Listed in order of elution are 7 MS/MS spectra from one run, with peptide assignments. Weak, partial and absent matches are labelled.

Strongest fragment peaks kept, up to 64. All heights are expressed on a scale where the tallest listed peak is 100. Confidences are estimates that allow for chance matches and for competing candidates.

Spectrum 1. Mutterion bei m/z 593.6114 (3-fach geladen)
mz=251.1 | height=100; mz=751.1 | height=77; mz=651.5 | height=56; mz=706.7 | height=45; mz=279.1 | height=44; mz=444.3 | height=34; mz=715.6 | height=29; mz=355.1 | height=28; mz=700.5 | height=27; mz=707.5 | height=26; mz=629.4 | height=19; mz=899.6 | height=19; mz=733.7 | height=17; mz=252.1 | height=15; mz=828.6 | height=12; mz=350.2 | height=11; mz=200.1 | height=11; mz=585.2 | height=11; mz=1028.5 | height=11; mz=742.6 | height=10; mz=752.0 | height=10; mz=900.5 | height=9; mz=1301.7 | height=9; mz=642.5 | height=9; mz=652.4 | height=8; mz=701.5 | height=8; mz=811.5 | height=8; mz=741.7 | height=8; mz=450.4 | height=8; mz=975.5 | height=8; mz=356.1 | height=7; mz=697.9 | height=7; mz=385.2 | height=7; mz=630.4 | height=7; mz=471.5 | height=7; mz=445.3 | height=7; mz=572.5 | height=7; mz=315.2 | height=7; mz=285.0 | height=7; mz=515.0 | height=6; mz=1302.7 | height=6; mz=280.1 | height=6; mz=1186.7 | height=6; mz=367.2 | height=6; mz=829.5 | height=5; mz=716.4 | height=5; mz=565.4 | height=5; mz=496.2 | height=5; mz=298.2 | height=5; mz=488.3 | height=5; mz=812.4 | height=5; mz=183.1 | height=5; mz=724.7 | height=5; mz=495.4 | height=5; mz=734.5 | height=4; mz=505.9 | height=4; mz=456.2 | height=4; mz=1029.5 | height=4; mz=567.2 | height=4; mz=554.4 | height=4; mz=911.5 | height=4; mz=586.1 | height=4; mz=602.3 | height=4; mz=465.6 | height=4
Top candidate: DYAQN(+0.98)GTEAQAGKPAEK (moderate); or DYAQNGTEAQ(+0.98)AGKPAEK (very weak)
Interpreted peaks, assuming the first: y4 444.3, y5 572.5, y6 629.4, y6^2 315.2, y7 700.5, y8 828.6, y9 899.6, y9^2 450.4, y10 1028.5, y10^2 515.0, y11^2 565.4, y12 1186.7, y13 1301.7, y13^2 651.5, y14^2 715.6, y15^2 751.1, b2 279.1, b3 350.2, y5-H2O 554.4, y8-NH3 811.5, y10-H2O^2 505.9, y13-H2O^2 642.5, a2 251.1, y4 isotope 445.3, y6 isotope 630.4, y7 isotope 701.5, y8-NH3 isotope 812.4, y8 isotope 829.5, y9 isotope 900.5, y10 isotope 1029.5, y13 isotope 1302.7

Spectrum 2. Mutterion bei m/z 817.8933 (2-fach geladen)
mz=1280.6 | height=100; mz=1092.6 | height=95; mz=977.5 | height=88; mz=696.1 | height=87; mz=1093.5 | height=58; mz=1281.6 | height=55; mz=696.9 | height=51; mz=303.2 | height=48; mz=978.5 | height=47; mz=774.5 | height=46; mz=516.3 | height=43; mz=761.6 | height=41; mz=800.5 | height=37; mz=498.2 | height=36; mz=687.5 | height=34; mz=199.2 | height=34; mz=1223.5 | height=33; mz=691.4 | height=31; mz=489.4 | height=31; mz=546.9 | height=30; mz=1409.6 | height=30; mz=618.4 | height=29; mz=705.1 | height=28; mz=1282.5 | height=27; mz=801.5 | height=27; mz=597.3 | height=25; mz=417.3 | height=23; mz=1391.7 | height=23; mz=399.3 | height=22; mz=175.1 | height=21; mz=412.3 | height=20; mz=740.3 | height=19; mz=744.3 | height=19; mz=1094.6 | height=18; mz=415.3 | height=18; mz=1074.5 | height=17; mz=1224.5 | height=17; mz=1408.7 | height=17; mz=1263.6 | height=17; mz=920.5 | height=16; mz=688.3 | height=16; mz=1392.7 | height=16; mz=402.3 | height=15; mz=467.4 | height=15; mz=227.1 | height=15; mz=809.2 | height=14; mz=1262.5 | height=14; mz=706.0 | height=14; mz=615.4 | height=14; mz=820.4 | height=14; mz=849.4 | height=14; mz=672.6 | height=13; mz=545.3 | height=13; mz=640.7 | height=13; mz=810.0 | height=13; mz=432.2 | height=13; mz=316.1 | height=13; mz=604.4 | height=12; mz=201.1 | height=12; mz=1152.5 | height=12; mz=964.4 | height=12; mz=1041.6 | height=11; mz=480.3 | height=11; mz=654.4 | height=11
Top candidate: ILQGMN(+0.98)GTQSEGDRK (very strong)
Modifications: deamidation on N6 | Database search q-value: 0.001
Interpreted peaks: y2 303.2, y5 604.4, y6 691.4, y8 920.5, y9 977.5, y9^2 489.4, y10 1092.6, y10^2 546.9, y11 1223.5, y12 1280.6, y13 1408.7, y13^2 705.1, y14^2 761.6, b2 227.1, b4 412.3, y10-H2O 1074.5, y12-NH3 1263.6, y13-NH3 1391.7, a2 199.2, precursor-H2O^2 809.2, y9 isotope 978.5, y10 isotope 1093.5, y11 isotope 1224.5, y12 isotope 1281.6, y13-NH3 isotope 1392.7

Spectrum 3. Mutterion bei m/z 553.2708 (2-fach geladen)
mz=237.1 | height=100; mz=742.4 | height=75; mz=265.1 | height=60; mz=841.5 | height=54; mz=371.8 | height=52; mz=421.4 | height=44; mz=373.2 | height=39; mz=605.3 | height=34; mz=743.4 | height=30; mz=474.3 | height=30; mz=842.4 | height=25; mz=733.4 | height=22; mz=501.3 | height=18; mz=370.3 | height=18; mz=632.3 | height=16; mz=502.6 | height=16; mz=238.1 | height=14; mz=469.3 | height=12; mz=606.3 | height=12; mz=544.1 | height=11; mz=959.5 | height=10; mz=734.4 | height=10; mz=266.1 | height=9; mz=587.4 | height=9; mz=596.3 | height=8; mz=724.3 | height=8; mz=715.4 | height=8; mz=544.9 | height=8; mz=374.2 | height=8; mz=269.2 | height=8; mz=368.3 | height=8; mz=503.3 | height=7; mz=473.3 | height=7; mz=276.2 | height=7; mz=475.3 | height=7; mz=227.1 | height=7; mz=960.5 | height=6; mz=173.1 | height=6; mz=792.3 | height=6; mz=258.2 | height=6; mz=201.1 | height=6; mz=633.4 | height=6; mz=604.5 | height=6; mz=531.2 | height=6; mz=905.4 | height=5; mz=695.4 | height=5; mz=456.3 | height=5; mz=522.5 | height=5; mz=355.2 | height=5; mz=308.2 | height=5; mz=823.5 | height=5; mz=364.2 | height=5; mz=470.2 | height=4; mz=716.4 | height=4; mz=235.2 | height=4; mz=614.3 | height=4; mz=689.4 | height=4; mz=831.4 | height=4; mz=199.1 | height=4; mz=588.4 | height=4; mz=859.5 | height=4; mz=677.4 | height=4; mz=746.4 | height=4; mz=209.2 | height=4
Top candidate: TYVHMTPEK (very strong)
Modifications: none | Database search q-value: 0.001
Interpreted peaks: y2 276.2, y3 373.2, y4 474.3, y5 605.3, y6 742.4, y6^2 371.8, y7 841.5, y7^2 421.4, b2 265.1, b3 364.2, b4 501.3, b5 632.3, b6 733.4, b8 959.5, y2-H2O 258.2, y3-H2O 355.2, y4-H2O 456.3, y5-H2O 587.4, y6-H2O 724.3, y7-H2O 823.5, b5-H2O 614.3, b6-H2O 715.4, a2 237.1, a4 473.3, precursor-H2O^2 544.1, y3 isotope 374.2, y4 isotope 475.3, y5 isotope 606.3, b5 isotope 633.4, b6-H2O isotope 716.4, b6 isotope 734.4, y6 isotope 743.4, y7 isotope 842.4, b8 isotope 960.5

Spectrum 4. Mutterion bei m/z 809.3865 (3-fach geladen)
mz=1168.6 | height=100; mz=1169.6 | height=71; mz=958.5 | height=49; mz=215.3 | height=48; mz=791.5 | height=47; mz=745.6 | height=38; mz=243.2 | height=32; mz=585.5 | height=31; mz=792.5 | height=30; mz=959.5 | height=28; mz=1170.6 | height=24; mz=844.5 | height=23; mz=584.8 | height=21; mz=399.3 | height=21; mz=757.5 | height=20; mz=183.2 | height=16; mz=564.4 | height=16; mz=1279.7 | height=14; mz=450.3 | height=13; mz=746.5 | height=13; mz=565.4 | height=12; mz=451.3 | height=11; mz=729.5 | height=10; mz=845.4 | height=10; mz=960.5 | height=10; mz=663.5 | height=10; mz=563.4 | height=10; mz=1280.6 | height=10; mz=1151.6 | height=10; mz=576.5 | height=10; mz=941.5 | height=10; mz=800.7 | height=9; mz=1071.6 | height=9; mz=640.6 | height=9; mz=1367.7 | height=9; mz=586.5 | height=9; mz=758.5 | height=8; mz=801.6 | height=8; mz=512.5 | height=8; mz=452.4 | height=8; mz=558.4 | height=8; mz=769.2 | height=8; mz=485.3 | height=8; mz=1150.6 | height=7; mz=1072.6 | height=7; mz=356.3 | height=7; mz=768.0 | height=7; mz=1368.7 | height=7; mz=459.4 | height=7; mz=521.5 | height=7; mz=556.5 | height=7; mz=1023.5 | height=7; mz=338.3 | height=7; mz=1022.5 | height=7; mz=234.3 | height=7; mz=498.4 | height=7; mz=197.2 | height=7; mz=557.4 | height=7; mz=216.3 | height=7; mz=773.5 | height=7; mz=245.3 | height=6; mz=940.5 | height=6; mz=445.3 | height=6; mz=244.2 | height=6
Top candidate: EIISNN(+0.98)GQTTAQPINSGDSVHDK (moderate); or EIISN(+0.98)NGQTTAQPINSGDSVHDK (very weak)
Interpreted peaks, assuming the first: y3 399.3, y4 498.4, y7 757.5, y8 844.5, y10 1071.6, y11 1168.6, y11^2 584.8, y13 1367.7, b2 243.2, b3 356.3, b7 729.5, y2-NH3 245.3, y11-H2O 1150.6, y11-NH3 1151.6, y12-NH3 1279.7, b3-H2O 338.3, a2 215.3, b9-NH3 or y9-NH3 941.5, y9 or b9 958.5, y7 isotope 758.5, y8 isotope 845.4, y10 isotope 1072.6, y11 isotope 1169.6, y12-NH3 isotope 1280.6, y13 isotope 1368.7

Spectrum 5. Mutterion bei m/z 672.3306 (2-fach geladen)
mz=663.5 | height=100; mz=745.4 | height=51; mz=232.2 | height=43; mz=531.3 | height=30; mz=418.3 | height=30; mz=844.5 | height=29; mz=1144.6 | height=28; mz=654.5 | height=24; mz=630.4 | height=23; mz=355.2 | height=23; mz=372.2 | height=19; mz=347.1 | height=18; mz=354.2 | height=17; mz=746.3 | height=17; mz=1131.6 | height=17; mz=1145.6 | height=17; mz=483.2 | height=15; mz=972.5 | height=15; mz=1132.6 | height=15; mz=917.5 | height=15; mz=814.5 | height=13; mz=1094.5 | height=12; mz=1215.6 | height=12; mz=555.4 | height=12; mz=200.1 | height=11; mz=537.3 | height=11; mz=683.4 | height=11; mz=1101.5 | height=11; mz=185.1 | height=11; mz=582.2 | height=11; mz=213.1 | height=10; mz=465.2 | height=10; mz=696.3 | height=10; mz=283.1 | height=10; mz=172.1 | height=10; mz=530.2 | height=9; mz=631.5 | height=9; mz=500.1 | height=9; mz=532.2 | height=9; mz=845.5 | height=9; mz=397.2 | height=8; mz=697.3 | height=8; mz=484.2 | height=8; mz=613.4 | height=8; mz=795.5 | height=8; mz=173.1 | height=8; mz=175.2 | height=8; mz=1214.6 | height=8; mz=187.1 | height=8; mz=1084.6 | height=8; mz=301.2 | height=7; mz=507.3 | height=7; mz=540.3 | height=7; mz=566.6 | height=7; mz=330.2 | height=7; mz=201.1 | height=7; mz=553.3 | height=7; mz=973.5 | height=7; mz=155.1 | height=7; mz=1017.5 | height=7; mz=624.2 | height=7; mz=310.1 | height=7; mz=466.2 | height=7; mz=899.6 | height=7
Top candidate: QAGDQVDVIAN(+0.98)GR (very strong)
Modifications: deamidation on N11 | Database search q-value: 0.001
Interpreted peaks: y1 175.2, y2 232.2, y3 347.1, y4 418.3, y5 531.3, y6 630.4, y7 745.4, y8 844.5, y9 972.5, y11 1144.6, y12 1215.6, b2 200.1, b4 372.2, b5 500.1, y3-NH3 330.2, y6-NH3 613.4, b4-H2O 354.2, b4-NH3 355.2, b5-NH3 483.2, b6-NH3 582.2, b7-H2O 696.3, b8-H2O 795.5, b11-H2O 1094.5, a2 172.1, a11 1084.6, precursor-H2O^2 663.5, y5 isotope 532.2, y6 isotope 631.5, y7 isotope 746.3, y8 isotope 845.5, y9 isotope 973.5, y11 isotope 1145.6

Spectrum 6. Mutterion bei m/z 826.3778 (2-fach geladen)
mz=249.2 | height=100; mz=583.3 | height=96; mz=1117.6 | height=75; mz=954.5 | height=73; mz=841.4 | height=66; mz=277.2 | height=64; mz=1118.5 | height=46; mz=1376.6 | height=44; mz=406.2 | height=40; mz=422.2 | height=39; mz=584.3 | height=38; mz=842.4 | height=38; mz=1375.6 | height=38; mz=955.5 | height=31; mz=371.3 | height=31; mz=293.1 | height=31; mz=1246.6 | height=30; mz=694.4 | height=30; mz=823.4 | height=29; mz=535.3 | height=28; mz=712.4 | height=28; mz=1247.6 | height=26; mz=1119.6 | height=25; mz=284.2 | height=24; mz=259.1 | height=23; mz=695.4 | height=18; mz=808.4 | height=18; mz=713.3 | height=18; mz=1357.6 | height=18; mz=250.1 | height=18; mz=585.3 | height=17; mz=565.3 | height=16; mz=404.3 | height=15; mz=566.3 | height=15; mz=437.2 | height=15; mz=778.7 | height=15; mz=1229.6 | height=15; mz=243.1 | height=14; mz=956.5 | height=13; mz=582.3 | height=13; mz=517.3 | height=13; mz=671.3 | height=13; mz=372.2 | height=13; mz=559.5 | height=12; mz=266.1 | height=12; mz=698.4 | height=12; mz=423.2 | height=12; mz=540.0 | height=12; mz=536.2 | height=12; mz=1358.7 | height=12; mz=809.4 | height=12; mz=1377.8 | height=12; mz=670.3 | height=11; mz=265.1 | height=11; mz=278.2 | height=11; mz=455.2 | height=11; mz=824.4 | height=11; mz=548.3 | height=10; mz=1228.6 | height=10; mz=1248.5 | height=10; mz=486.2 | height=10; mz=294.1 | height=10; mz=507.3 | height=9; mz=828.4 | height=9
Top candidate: LYEEYLEEPN(+0.98)SHK (strong)
Modifications: deamidation on N10 | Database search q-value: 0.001
Interpreted peaks: y2 284.2, y3 371.3, y4 486.2, y5 583.3, y6 712.4, y7 841.4, y8 954.5, y9 1117.6, y9^2 559.5, y10 1246.6, y11 1375.6, b2 277.2, b3 406.2, b4 535.3, b5 698.4, y2-H2O 266.1, y5-H2O 565.3, y6-H2O 694.4, y7-H2O 823.4, y10-H2O 1228.6, y11-H2O 1357.6, b2-H2O 259.1, b4-H2O 517.3, a2 249.2, a4 507.3, a5 670.3, b4 isotope 536.2, y5 isotope 584.3, y7 isotope 842.4, y8 isotope 955.5, y9 isotope 1118.5, y10 isotope 1247.6, y11-H2O isotope 1358.7

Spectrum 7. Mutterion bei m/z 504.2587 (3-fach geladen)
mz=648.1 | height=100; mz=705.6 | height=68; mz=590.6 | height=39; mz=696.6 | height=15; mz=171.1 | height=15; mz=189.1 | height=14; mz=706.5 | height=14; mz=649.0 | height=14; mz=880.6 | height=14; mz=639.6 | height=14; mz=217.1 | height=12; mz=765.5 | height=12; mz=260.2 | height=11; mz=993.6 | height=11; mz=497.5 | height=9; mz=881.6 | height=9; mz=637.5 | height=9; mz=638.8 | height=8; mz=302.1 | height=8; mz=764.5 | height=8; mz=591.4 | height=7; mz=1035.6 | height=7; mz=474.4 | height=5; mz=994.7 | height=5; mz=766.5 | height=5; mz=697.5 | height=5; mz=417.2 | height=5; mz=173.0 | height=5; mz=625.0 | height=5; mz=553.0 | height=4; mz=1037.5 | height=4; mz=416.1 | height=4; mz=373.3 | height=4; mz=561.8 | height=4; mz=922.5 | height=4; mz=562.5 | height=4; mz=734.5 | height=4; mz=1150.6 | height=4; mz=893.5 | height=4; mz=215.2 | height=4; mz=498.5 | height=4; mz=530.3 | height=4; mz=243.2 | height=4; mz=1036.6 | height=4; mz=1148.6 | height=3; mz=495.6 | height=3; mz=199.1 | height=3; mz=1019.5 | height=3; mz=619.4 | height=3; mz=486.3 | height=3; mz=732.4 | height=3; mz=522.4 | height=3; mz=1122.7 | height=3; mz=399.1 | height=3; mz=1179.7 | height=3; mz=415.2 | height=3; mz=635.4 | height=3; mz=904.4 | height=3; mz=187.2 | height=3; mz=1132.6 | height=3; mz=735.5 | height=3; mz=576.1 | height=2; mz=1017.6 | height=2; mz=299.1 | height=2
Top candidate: TDN(+0.98)GELDKYTLLK (very strong)
Modifications: deamidation on N3 | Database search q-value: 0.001
Interpreted peaks: y2 260.2, y3 373.3, y3^2 187.2, y4 474.4, y5 637.5, y6 765.5, y7 880.6, y8 993.6, y8^2 497.5, y9 1122.7, y10 1179.7, y10^2 590.6, y11^2 648.1, y12^2 705.6, b2 217.1, b9 1037.5, y2-NH3 243.2, y5-H2O 619.4, b2-H2O 199.1, b9-H2O 1019.5, a2 189.1, y6 isotope 766.5, y7 isotope 881.6, y8 isotope 994.7

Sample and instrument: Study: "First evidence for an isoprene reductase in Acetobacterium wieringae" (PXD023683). Recorded for this sample: organism: enrichment culture (Acetobacterium wieringae and Comamonas sp.); material: cells; medium: H2/bicarbonate minimal medium; treatment: no isoprene; time: 10 days. For digestion, trypsin was used. Precursors were fragmented using HCD; instrument: Orbitrap Fusion Lumos. Expect fragment mass errors of up to 0.5 m/z.